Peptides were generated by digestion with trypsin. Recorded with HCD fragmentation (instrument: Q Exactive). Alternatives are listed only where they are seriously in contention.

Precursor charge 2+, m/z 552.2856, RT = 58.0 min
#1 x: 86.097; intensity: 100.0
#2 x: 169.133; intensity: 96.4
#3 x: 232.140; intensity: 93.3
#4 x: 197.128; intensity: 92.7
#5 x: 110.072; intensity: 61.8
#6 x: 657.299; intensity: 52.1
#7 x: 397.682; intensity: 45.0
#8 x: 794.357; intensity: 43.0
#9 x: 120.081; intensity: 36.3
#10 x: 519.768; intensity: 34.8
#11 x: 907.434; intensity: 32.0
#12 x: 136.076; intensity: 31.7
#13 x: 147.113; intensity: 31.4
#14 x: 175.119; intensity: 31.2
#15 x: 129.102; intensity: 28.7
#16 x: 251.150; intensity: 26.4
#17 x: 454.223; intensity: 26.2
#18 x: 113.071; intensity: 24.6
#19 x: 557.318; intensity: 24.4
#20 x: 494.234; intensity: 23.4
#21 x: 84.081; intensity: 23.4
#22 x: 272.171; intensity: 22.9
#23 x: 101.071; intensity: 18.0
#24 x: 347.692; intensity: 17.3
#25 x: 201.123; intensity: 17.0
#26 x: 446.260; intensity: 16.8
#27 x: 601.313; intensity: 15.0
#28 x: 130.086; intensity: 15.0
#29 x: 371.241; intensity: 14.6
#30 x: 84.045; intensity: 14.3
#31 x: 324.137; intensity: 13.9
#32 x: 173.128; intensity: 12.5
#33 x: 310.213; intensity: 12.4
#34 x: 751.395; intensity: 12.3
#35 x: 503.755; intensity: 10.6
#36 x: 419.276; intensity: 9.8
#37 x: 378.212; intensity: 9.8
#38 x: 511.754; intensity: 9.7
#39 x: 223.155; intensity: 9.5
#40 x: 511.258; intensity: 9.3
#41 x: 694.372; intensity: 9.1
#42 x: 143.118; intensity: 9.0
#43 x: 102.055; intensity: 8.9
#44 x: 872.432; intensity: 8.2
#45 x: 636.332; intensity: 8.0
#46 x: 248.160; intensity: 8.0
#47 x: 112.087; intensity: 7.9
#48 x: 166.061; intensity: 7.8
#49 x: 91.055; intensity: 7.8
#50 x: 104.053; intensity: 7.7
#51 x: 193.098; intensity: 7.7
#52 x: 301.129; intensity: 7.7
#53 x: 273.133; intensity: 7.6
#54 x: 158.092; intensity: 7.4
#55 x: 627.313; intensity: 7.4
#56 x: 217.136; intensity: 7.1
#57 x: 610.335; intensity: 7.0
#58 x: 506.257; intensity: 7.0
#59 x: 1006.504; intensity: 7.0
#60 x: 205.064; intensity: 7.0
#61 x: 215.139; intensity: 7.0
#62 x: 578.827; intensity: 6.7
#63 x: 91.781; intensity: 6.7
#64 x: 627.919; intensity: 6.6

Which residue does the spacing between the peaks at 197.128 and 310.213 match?
Measured gap 113.085 versus residue mass 113.084: a match to leucine or isoleucine (L/I).

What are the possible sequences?
PVLHYFDGR - 99%

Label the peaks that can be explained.
immonium L/I (86.097) | a2 (169.133) | y2 (232.140) | b2 (197.128) | immonium H (110.072) | y5 (657.299) | y6^2 (397.682) | y6 (794.357) | immonium F (120.081) | y7 (907.434) | immonium Y (136.076) | y1 (175.119) | internal-LH (251.150) | y7^2 (454.223) | y4 (494.234) | b3 (310.213) | y8^2 (503.755) | internal-LH-CO (223.155) | b7 (872.432) | immonium R-NH3 (112.087) | internal-HY (301.129) | internal-HY-CO (273.133) | y1-NH3 (158.092) | b5 (610.335) | y8 (1006.504)

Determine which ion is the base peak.
m/z 86.097, ion immonium L/I, the immonium ion of leucine or isoleucine.

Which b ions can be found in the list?
b2, b3, b5 and b7.